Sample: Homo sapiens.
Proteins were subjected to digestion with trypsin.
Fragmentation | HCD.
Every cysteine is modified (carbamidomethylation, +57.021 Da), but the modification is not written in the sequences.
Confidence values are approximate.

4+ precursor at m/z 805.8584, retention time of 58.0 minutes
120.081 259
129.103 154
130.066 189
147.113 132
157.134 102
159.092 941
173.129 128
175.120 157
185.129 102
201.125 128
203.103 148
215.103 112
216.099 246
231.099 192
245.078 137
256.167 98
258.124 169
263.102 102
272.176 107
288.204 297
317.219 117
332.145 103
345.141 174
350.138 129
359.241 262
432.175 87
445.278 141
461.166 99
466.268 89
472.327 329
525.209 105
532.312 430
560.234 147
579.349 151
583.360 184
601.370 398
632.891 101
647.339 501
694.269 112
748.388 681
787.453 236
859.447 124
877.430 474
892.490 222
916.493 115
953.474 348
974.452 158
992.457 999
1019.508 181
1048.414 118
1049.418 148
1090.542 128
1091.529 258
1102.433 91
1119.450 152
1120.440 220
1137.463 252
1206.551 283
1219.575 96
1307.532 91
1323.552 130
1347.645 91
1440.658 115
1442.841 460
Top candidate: WAYNNSDGGTAWISQESFDVDETDSGAGLK 90%
Modifications: none | Theoretical neutral mass: 3219.3905 Da | Error: +4.3 ppm | Share of listed intensity explained: 61% | Bond coverage: 14 of 29 | From protein: DNA fragmentation factor subunit alpha (DFFA, O00273) | Residues: 94-123 | Organism: Homo sapiens
Labelled peaks: 120.081 (F immonium), 129.103 (y1-H2O), 147.113 (y1), 159.092 (W immonium), 173.129 (int(IS-CO)), 201.125 (int(IS)), 203.103 (int(ET-CO)), 215.103 (int(DV)), 216.099 (int(SQ)), 231.099 (int(ET)), 245.078 (int(DE)), 258.124 (b2), 263.102 (int(FD)), 317.219 (y3), 345.141 (int(SQE)), 350.138 (int(SFD)), 432.175 (int(SQES)), 445.278 (y5), 532.312 (y6), 647.339 (y7), 748.388 (y8), 877.430 (y9), 974.452 (y10-H2O), 992.457 (y10), 1048.414 (b10-H2O), 1049.418 (b10-H2O 13C), 1091.529 (y11), 1119.450 (b11-H2O), 1120.440 (b11-NH3), 1137.463 (b11), 1206.551 (y12), 1323.552 (b12), 1440.658 (y14)